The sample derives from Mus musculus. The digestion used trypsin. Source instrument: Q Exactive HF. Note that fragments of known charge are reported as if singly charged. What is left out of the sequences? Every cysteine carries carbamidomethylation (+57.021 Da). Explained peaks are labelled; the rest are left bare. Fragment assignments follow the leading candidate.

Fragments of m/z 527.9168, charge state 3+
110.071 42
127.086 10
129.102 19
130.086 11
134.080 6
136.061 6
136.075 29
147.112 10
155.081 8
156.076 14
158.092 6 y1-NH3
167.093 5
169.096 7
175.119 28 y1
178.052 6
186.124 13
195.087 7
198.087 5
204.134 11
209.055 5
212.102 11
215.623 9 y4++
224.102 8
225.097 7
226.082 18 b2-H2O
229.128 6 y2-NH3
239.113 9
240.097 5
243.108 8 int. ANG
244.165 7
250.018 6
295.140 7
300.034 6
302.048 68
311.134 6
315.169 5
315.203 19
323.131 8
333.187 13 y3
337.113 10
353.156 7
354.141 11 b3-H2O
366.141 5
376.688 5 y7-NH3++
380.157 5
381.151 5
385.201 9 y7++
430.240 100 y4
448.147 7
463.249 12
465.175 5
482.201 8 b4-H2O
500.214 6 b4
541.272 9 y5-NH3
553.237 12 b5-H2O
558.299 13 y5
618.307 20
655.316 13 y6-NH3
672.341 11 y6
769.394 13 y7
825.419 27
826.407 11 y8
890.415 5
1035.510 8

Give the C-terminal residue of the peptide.
Arginine, i.e. R.

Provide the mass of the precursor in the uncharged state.
Subtract 1.00728 from the m/z and multiply the result by 3: 1580.729 Da.

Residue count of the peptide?
It has 15 residues.

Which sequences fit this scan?
ENQQAANGPNQPSAR
How sure: almost certain, 99%